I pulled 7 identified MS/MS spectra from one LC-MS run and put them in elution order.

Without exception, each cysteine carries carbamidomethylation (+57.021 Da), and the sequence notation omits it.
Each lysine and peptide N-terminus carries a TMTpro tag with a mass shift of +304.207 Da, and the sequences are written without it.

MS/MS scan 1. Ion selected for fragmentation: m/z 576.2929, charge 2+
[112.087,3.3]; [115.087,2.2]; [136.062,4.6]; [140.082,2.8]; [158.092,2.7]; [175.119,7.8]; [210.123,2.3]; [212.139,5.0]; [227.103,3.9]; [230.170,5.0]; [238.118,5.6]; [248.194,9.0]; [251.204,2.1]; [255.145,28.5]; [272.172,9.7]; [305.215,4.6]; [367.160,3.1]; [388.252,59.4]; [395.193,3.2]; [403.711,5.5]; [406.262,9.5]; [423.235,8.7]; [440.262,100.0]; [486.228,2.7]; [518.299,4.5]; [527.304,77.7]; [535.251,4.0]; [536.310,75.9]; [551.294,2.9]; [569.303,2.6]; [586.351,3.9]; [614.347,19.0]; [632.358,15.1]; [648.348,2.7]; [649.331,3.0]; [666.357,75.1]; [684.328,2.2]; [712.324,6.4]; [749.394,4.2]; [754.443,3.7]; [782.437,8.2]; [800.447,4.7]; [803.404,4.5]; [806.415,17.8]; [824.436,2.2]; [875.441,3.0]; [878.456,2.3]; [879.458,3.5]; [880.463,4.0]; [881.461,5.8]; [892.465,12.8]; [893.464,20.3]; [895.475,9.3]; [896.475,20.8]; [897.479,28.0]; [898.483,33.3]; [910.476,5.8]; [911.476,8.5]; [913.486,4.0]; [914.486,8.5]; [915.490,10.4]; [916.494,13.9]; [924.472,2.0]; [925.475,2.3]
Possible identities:
- T(ph)PEPAPR | near certain
Peak assignments:
[112.087,3.3] imm(R-NH3); [115.087,2.2] none; [136.062,4.6] none; [140.082,2.8] none; [158.092,2.7] y1-NH3; [175.119,7.8] y1; [210.123,2.3] none; [212.139,5.0] none; [227.103,3.9] PE internal; [230.170,5.0] none; [238.118,5.6] none; [248.194,9.0] none; [251.204,2.1] none; [255.145,28.5] y2-NH3; [272.172,9.7] y2; [305.215,4.6] tag ion; [367.160,3.1] none; [388.252,59.4] none; [395.193,3.2] PEPA internal; [403.711,5.5] none; [406.262,9.5] none; [423.235,8.7] y4-NH3; [440.262,100.0] y4; [486.228,2.7] b1; [518.299,4.5] none; [527.304,77.7] precursor-H3PO4++; [535.251,4.0] none; [536.310,75.9] none; [551.294,2.9] y5-H2O; [569.303,2.6] y5; [586.351,3.9] none; [614.347,19.0] b3-H3PO4; [632.358,15.1] none; [648.348,2.7] y6-H2O; [649.331,3.0] y6-NH3; [666.357,75.1] y6; [684.328,2.2] a3; [712.324,6.4] b3; [749.394,4.2] none; [754.443,3.7] none; [782.437,8.2] b5-H3PO4; [800.447,4.7] none; [803.404,4.5] none; [806.415,17.8] none; [824.436,2.2] none; [875.441,3.0] none; [878.456,2.3] none; [879.458,3.5] none; [880.463,4.0] none; [881.461,5.8] none; [892.465,12.8] none; [893.464,20.3] none; [895.475,9.3] none; [896.475,20.8] none; [897.479,28.0] none; [898.483,33.3] none; [910.476,5.8] none; [911.476,8.5] none; [913.486,4.0] none; [914.486,8.5] none; [915.490,10.4] none; [916.494,13.9] none; [924.472,2.0] none; [925.475,2.3] none

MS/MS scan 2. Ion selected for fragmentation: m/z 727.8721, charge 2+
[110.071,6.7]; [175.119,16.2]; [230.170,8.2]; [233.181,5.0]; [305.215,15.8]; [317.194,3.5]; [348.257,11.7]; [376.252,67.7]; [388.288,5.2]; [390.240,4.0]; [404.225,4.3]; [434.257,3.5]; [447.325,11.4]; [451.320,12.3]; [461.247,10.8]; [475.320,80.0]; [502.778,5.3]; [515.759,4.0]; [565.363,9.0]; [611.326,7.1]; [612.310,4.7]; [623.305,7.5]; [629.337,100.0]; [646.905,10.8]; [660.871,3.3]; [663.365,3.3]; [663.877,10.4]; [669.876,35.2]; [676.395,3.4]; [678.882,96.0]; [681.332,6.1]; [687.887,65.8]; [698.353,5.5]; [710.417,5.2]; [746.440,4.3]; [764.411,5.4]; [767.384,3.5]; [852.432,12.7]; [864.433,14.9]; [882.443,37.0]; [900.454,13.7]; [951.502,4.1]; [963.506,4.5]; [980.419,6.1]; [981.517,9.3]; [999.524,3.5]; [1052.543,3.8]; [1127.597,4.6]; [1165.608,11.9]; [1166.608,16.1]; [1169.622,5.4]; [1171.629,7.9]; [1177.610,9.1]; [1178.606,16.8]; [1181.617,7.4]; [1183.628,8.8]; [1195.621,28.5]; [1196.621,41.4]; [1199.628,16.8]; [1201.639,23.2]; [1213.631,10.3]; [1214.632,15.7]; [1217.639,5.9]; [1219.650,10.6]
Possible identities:
- AVPSS(ph)PAGSAAR | very likely
Peak assignments:
[110.071,6.7] none; [175.119,16.2] y1; [230.170,8.2] none; [233.181,5.0] none; [305.215,15.8] tag ion; [317.194,3.5] y3; [348.257,11.7] a1; [376.252,67.7] b1; [388.288,5.2] none; [390.240,4.0] none; [404.225,4.3] y4; [434.257,3.5] none; [447.325,11.4] a2; [451.320,12.3] none; [461.247,10.8] y5; [475.320,80.0] b2; [502.778,5.3] none; [515.759,4.0] none; [565.363,9.0] none; [611.326,7.1] y7-H2O; [612.310,4.7] y7-NH3; [623.305,7.5] none; [629.337,100.0] y7; [646.905,10.8] none; [660.871,3.3] none; [663.365,3.3] none; [663.877,10.4] none; [669.876,35.2] none; [676.395,3.4] none; [678.882,96.0] precursor-H3PO4++; [681.332,6.1] none; [687.887,65.8] none; [698.353,5.5] y8-H3PO4; [710.417,5.2] none; [746.440,4.3] none; [764.411,5.4] none; [767.384,3.5] none; [852.432,12.7] none; [864.433,14.9] none; [882.443,37.0] y10-H3PO4; [900.454,13.7] none; [951.502,4.1] none; [963.506,4.5] none; [980.419,6.1] y10; [981.517,9.3] y11-H3PO4; [999.524,3.5] none; [1052.543,3.8] none; [1127.597,4.6] none; [1165.608,11.9] none; [1166.608,16.1] none; [1169.622,5.4] none; [1171.629,7.9] none; [1177.610,9.1] none; [1178.606,16.8] none; [1181.617,7.4] none; [1183.628,8.8] none; [1195.621,28.5] none; [1196.621,41.4] none; [1199.628,16.8] none; [1201.639,23.2] none; [1213.631,10.3] none; [1214.632,15.7] none; [1217.639,5.9] none; [1219.650,10.6] none

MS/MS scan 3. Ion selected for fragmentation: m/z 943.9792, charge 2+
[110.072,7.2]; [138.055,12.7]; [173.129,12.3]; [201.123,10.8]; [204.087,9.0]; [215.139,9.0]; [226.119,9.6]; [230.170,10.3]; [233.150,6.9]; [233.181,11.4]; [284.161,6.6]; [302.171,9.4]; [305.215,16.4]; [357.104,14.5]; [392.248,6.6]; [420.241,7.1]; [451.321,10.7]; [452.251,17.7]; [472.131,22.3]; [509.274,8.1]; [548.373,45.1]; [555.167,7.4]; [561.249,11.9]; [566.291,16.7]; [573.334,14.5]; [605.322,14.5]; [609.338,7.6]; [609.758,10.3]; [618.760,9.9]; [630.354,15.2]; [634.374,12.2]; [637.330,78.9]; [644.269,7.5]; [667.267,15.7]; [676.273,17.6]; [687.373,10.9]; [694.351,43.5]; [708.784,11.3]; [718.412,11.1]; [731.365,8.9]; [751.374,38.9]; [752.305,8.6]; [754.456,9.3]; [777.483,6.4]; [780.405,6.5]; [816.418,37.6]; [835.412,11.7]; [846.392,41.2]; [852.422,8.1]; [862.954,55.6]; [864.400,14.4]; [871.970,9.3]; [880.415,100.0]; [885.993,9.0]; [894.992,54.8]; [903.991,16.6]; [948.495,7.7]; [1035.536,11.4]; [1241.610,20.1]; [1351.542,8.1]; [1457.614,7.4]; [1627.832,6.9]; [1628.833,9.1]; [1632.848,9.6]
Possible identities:
- DEAQSLSHS(ph)PK | near certain
Peak assignments:
[110.072,7.2] imm(H); [138.055,12.7] none; [173.129,12.3] none; [201.123,10.8] none; [204.087,9.0] none; [215.139,9.0] none; [226.119,9.6] none; [230.170,10.3] none; [233.150,6.9] none; [233.181,11.4] none; [284.161,6.6] none; [302.171,9.4] none; [305.215,16.4] tag ion; [357.104,14.5] none; [392.248,6.6] a1; [420.241,7.1] b1; [451.321,10.7] y1; [452.251,17.7] none; [472.131,22.3] none; [509.274,8.1] none; [548.373,45.1] y2; [555.167,7.4] none; [561.249,11.9] none; [566.291,16.7] none; [573.334,14.5] none; [605.322,14.5] none; [609.338,7.6] none; [609.758,10.3] none; [618.760,9.9] none; [630.354,15.2] none; [634.374,12.2] none; [637.330,78.9] none; [644.269,7.5] none; [667.267,15.7] none; [676.273,17.6] none; [687.373,10.9] none; [694.351,43.5] none; [708.784,11.3] none; [718.412,11.1] none; [731.365,8.9] none; [751.374,38.9] none; [752.305,8.6] none; [754.456,9.3] y4-H3PO4; [777.483,6.4] none; [780.405,6.5] none; [816.418,37.6] none; [835.412,11.7] b5; [846.392,41.2] none; [852.422,8.1] y4; [862.954,55.6] none; [864.400,14.4] none; [871.970,9.3] none; [880.415,100.0] none; [885.993,9.0] none; [894.992,54.8] precursor-H3PO4++; [903.991,16.6] none; [948.495,7.7] b6; [1035.536,11.4] b7; [1241.610,20.1] b9-H3PO4; [1351.542,8.1] none; [1457.614,7.4] none; [1627.832,6.9] none; [1628.833,9.1] none; [1632.848,9.6] none

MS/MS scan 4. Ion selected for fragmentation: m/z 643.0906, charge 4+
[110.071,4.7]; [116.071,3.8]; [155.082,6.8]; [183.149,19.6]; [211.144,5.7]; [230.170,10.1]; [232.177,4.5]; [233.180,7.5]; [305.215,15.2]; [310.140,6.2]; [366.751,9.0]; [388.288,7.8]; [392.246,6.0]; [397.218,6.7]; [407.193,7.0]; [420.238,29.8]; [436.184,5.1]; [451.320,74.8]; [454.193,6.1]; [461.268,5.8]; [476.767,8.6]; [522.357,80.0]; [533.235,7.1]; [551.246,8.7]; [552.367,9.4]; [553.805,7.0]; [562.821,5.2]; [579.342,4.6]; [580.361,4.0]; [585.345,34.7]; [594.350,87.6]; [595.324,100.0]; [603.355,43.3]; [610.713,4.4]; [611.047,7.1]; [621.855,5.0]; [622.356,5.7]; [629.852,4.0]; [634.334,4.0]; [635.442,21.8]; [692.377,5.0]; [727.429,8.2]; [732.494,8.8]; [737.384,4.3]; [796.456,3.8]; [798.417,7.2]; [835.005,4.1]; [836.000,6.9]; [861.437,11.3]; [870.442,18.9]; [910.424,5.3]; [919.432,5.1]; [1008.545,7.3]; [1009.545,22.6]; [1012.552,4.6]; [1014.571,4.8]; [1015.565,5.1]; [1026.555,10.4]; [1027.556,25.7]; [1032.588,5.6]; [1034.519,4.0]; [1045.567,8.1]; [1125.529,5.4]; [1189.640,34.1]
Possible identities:
- HERPAGPGT(ph)PPPDSGPLAK | near certain
Peak assignments:
[110.071,4.7] imm(H); [116.071,3.8] none; [155.082,6.8] GP internal; [183.149,19.6] PL-CO internal; [211.144,5.7] PL internal; [230.170,10.1] none; [232.177,4.5] none; [233.180,7.5] none; [305.215,15.2] tag ion; [310.140,6.2] PPD internal; [366.751,9.0] y4++; [388.288,7.8] none; [392.246,6.0] none; [397.218,6.7] none; [407.193,7.0] PPPD internal; [420.238,29.8] none; [436.184,5.1] none; [451.320,74.8] y1; [454.193,6.1] PPDSG internal; [461.268,5.8] none; [476.767,8.6] b6++; [522.357,80.0] y2; [533.235,7.1] none; [551.246,8.7] PPPDSG internal; [552.367,9.4] none; [553.805,7.0] b8++; [562.821,5.2] none; [579.342,4.6] none; [580.361,4.0] none; [585.345,34.7] none; [594.350,87.6] none; [595.324,100.0] b9-H3PO4++; [603.355,43.3] none; [610.713,4.4] none; [611.047,7.1] none; [621.855,5.0] none; [622.356,5.7] none; [629.852,4.0] none; [634.334,4.0] none; [635.442,21.8] y3; [692.377,5.0] b11-H3PO4++; [727.429,8.2] none; [732.494,8.8] y4; [737.384,4.3] none; [796.456,3.8] none; [798.417,7.2] b13-H3PO4++; [835.005,4.1] none; [836.000,6.9] none; [861.437,11.3] none; [870.442,18.9] b15-H3PO4++; [910.424,5.3] b15-H2O++; [919.432,5.1] b15++; [1008.545,7.3] none; [1009.545,22.6] none; [1012.552,4.6] none; [1014.571,4.8] none; [1015.565,5.1] none; [1026.555,10.4] none; [1027.556,25.7] none; [1032.588,5.6] none; [1034.519,4.0] none; [1045.567,8.1] none; [1125.529,5.4] none; [1189.640,34.1] b9-H3PO4

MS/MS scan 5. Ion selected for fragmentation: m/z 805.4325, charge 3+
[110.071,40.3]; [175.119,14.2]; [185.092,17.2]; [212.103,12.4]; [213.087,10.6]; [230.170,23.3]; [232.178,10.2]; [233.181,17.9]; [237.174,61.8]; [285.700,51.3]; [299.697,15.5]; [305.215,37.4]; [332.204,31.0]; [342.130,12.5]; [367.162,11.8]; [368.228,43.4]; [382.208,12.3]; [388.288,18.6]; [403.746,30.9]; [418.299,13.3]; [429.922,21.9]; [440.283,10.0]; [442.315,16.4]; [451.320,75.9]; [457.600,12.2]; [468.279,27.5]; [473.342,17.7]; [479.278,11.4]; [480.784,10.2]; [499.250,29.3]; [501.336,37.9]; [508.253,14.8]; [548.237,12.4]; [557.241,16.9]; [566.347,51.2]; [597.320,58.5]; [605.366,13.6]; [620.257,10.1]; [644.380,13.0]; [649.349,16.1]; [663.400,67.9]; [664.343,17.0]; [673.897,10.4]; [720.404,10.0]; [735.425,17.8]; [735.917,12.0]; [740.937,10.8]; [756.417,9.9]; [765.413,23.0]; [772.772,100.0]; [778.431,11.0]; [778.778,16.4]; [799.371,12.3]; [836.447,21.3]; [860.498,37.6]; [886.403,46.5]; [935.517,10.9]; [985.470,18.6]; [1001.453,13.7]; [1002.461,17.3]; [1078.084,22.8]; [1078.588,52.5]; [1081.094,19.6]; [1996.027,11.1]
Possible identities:
- YEPAAVS(ph)EQGDKK | near certain
Peak assignments:
[110.071,40.3] none; [175.119,14.2] none; [185.092,17.2] none; [212.103,12.4] none; [213.087,10.6] none; [230.170,23.3] none; [232.178,10.2] none; [233.181,17.9] none; [237.174,61.8] none; [285.700,51.3] none; [299.697,15.5] none; [305.215,37.4] tag ion; [332.204,31.0] none; [342.130,12.5] none; [367.162,11.8] none; [368.228,43.4] none; [382.208,12.3] none; [388.288,18.6] none; [403.746,30.9] none; [418.299,13.3] none; [429.922,21.9] none; [440.283,10.0] a1; [442.315,16.4] y2++; [451.320,75.9] y1; [457.600,12.2] none; [468.279,27.5] b1; [473.342,17.7] none; [479.278,11.4] none; [480.784,10.2] none; [499.250,29.3] none; [501.336,37.9] none; [508.253,14.8] none; [548.237,12.4] none; [557.241,16.9] none; [566.347,51.2] none; [597.320,58.5] b2; [605.366,13.6] none; [620.257,10.1] none; [644.380,13.0] none; [649.349,16.1] none; [663.400,67.9] none; [664.343,17.0] none; [673.897,10.4] none; [720.404,10.0] none; [735.425,17.8] none; [735.917,12.0] none; [740.937,10.8] y8-H3PO4++; [756.417,9.9] none; [765.413,23.0] b4; [772.772,100.0] precursor-H3PO4+++; [778.431,11.0] none; [778.778,16.4] none; [799.371,12.3] none; [836.447,21.3] b5; [860.498,37.6] y11-H3PO4++; [886.403,46.5] none; [935.517,10.9] b6; [985.470,18.6] none; [1001.453,13.7] none; [1002.461,17.3] none; [1078.084,22.8] none; [1078.588,52.5] none; [1081.094,19.6] none; [1996.027,11.1] none

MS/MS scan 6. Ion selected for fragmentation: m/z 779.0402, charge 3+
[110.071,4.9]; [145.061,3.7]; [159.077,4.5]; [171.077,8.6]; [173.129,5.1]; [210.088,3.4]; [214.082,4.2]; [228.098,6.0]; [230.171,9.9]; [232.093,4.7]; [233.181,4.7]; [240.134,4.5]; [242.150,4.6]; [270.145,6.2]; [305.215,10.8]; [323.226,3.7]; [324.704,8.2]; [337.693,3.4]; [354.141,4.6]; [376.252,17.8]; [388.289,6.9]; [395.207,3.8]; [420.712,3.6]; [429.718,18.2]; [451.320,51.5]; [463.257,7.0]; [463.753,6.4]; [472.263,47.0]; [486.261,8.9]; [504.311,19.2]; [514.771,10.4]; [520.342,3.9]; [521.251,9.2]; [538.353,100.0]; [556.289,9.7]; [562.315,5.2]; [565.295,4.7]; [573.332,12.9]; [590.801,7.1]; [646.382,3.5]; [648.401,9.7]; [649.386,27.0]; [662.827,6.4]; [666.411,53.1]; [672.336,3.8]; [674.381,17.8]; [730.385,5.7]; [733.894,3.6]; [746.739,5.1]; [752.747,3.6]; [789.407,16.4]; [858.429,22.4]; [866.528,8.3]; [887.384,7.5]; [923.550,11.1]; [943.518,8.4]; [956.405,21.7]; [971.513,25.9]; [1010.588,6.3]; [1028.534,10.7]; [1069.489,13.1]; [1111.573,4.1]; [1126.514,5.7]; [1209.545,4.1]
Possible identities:
- AQS(ph)TDS(ph)LGTSGSLQSK | very likely
- AQST(ph)DS(ph)LGTSGSLQSK | long shot
Peak assignments (first sequence):
[110.071,4.9] none; [145.061,3.7] SG internal; [159.077,4.5] GT internal; [171.077,8.6] none; [173.129,5.1] none; [210.088,3.4] none; [214.082,4.2] SGS-H2O internal; [228.098,6.0] none; [230.171,9.9] none; [232.093,4.7] SGS internal; [233.181,4.7] none; [240.134,4.5] none; [242.150,4.6] LQ internal; [270.145,6.2] none; [305.215,10.8] tag ion; [323.226,3.7] none; [324.704,8.2] y3-H2O++; [337.693,3.4] none; [354.141,4.6] none; [376.252,17.8] b1; [388.289,6.9] none; [395.207,3.8] none; [420.712,3.6] none; [429.718,18.2] none; [451.320,51.5] y1; [463.257,7.0] none; [463.753,6.4] none; [472.263,47.0] none; [486.261,8.9] none; [504.311,19.2] b2; [514.771,10.4] none; [520.342,3.9] y2-H2O; [521.251,9.2] none; [538.353,100.0] y2; [556.289,9.7] none; [562.315,5.2] none; [565.295,4.7] none; [573.332,12.9] b3-H3PO4; [590.801,7.1] none; [646.382,3.5] none; [648.401,9.7] y3-H2O; [649.386,27.0] y3-NH3; [662.827,6.4] none; [666.411,53.1] y3; [672.336,3.8] none; [674.381,17.8] b4-H3PO4; [730.385,5.7] none; [733.894,3.6] none; [746.739,5.1] none; [752.747,3.6] none; [789.407,16.4] b5-H3PO4; [858.429,22.4] none; [866.528,8.3] y5; [887.384,7.5] b5; [923.550,11.1] y6; [943.518,8.4] none; [956.405,21.7] b6-H3PO4; [971.513,25.9] none; [1010.588,6.3] y7; [1028.534,10.7] none; [1069.489,13.1] b7-H3PO4; [1111.573,4.1] none; [1126.514,5.7] b8-H3PO4; [1209.545,4.1] none

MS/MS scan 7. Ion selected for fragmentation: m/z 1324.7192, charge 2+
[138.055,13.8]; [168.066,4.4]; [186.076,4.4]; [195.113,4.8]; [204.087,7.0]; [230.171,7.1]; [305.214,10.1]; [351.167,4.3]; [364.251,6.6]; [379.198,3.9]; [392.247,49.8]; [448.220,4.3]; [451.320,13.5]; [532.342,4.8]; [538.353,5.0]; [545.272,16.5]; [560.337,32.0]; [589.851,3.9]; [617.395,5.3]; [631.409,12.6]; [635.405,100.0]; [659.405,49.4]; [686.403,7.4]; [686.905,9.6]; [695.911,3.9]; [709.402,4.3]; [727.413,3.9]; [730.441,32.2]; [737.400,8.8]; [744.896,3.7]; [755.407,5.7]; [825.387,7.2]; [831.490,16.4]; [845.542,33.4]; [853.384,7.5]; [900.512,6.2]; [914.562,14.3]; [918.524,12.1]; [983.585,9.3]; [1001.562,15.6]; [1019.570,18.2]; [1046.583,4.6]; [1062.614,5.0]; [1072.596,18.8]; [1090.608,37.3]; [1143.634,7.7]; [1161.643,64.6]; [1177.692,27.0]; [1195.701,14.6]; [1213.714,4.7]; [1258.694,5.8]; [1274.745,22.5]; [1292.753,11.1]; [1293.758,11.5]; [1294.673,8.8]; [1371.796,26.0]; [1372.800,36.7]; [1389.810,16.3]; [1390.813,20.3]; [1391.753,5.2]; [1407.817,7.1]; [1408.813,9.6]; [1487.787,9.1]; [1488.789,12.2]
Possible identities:
- SPAVATSTAAPPPPSS(ph)PLPSK | very likely
Peak assignments:
[138.055,13.8] none; [168.066,4.4] none; [186.076,4.4] none; [195.113,4.8] PP internal; [204.087,7.0] none; [230.171,7.1] none; [305.214,10.1] tag ion; [351.167,4.3] none; [364.251,6.6] a1; [379.198,3.9] PPPS internal; [392.247,49.8] b1; [448.220,4.3] none; [451.320,13.5] y1; [532.342,4.8] a3; [538.353,5.0] y2; [545.272,16.5] none; [560.337,32.0] b3; [589.851,3.9] none; [617.395,5.3] y3-H2O; [631.409,12.6] a4; [635.405,100.0] y3; [659.405,49.4] b4; [686.403,7.4] none; [686.905,9.6] none; [695.911,3.9] none; [709.402,4.3] none; [727.413,3.9] none; [730.441,32.2] b5; [737.400,8.8] none; [744.896,3.7] none; [755.407,5.7] none; [825.387,7.2] none; [831.490,16.4] b6; [845.542,33.4] y5; [853.384,7.5] none; [900.512,6.2] b7-H2O; [914.562,14.3] y6-H3PO4; [918.524,12.1] b7; [983.585,9.3] none; [1001.562,15.6] b8-H2O; [1019.570,18.2] b8; [1046.583,4.6] none; [1062.614,5.0] a9; [1072.596,18.8] b9-H2O; [1090.608,37.3] b9; [1143.634,7.7] b10-H2O; [1161.643,64.6] b10; [1177.692,27.0] none; [1195.701,14.6] y9-H3PO4; [1213.714,4.7] none; [1258.694,5.8] b11; [1274.745,22.5] none; [1292.753,11.1] y10-H3PO4; [1293.758,11.5] y10-H3PO4 iso1; [1294.673,8.8] none; [1371.796,26.0] none; [1372.800,36.7] none; [1389.810,16.3] y11-H3PO4; [1390.813,20.3] y11-H3PO4 iso1; [1391.753,5.2] none; [1407.817,7.1] none; [1408.813,9.6] none; [1487.787,9.1] y11; [1488.789,12.2] y11 iso1

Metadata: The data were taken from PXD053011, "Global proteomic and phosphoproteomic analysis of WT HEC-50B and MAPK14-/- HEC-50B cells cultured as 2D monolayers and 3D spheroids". This one is from Homo sapiens. Experimental condition: strain: HEC-50B; material: cells; time: 12 days culture; extract: phosphopeptides (Fe-NTA enrichment); mixed conditions: wild type and MAPK14 knockout, 2D monolayer and 3D spheroid; fraction: 3. Protease used: trypsin. The instrument in this experiment was Orbitrap Exploris 480; ions were fragmented by HCD.